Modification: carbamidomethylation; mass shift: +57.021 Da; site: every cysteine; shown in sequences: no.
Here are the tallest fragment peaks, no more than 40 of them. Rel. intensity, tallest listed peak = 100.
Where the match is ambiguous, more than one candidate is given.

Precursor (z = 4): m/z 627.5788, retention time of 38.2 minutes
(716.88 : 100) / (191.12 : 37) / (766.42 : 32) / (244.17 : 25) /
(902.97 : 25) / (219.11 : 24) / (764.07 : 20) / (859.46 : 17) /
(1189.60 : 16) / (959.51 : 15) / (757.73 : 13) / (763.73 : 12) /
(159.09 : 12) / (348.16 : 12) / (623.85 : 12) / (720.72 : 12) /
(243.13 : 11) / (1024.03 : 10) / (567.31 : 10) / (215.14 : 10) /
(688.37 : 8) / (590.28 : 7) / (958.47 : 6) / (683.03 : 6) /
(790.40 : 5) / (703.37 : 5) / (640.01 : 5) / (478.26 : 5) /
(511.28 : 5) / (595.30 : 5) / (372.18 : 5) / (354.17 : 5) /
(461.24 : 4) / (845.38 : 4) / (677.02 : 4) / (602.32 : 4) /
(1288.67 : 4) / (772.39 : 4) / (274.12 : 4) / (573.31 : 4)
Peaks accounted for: 244.17 y(2) +PK, 567.31 y(10)++, 623.85 y(11)++ +L, 688.37 y(12)++ +E, 716.88 y(13)++ +G, 478.26 y(13)+++, 766.42 y(14)++ +V, 511.28 y(14)+++, 859.46 y(15)++ +W, 573.31 y(15)+++, 902.97 y(16)++ +S, 602.32 y(16)+++, 959.51 y(17)++ +L, 640.01 y(17)+++, 1024.03 y(18)++ +E, 683.03 y(18)+++, 720.72 y(19)+++ +L, 763.73 y(20)+++ +E, 219.11 b(2) +AF, 348.16 b(3) +E, 461.24 b(4) +L, 590.28 b(5) +E, 703.37 b(6) +L, 790.40 b(7) +S, 772.39 b(7)-H2O, 958.47 b(8)-H2O, 191.12 a(2), 215.14 internal LT, 243.13 internal EL, 274.12 internal SW, 354.17 internal ELE-H2O, 372.18 internal ELE, 159.09 immonium W, 764.07 y(20)+++ isotope
Candidate peptides:
  AFELELSWVGELTN(-nh3)GRHEIVPK, moderate, 65%
Neutral mass: 2506.286 Da

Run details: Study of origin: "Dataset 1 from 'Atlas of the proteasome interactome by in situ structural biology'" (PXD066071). Sampled organism(s): Homo sapiens. Experimental condition: treatment: in situ SDA crosslinking with UV; fraction: SEC fraction 6. enzyme=trypsin. Source instrument: Orbitrap Eclipse.